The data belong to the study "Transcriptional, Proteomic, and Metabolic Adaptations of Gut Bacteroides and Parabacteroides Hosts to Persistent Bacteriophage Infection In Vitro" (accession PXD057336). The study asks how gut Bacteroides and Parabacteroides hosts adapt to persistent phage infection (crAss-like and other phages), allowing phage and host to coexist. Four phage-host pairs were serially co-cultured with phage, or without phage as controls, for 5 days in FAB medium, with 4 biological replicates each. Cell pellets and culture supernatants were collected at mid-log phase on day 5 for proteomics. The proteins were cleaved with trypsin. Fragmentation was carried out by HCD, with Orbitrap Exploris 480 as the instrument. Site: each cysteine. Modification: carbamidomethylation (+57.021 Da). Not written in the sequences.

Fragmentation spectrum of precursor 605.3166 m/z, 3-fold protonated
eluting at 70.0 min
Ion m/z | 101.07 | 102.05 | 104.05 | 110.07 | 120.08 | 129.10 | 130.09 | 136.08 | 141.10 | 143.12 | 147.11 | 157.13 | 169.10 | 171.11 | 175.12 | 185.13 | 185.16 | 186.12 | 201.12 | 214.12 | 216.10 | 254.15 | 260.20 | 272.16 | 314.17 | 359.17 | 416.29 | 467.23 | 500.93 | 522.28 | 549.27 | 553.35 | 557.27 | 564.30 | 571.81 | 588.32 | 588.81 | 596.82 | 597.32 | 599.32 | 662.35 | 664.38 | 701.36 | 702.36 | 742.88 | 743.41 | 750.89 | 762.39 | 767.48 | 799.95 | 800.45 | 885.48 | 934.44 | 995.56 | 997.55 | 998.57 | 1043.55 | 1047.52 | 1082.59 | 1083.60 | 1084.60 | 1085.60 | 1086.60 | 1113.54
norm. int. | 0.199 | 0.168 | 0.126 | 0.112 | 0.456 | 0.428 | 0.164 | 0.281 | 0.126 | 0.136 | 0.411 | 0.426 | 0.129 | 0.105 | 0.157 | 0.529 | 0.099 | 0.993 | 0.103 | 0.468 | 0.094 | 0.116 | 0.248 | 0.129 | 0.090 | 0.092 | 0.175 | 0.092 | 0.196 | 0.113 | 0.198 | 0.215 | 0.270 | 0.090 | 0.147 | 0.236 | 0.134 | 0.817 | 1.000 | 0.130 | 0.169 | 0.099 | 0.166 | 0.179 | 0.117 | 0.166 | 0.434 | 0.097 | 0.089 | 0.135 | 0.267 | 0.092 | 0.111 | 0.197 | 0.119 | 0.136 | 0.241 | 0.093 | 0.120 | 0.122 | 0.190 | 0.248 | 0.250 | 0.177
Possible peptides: {"IAEPGGFVSAAIHSSVSGK": "99%"}
Monoisotopic mass: 1812.9370 Da; Intensity explained: 40%; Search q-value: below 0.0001; Order not fixed by the main ion series: I1-A2, G5-F7, S9-A10, A11-I12, S14-V16, S17-G18
Fragment assignments: 102.05 -> imm(E), 110.07 -> imm(H), 120.08 -> imm(F), 129.10 -> y1-H2O, 130.09 -> y1-NH3, 147.11 -> y1, 157.13 -> a2, 185.13 -> b2, 186.12 -> y2-H2O, 314.17 -> b3, 359.17 -> int PGGF, 500.93 -> y16+++, 522.28 -> y11++, 564.30 -> y6, 571.81 -> y12++, 701.36 -> y7, 702.36 -> y15++, 750.89 -> y16++, 762.39 -> b16++, 885.48 -> y9, 1043.55 -> y11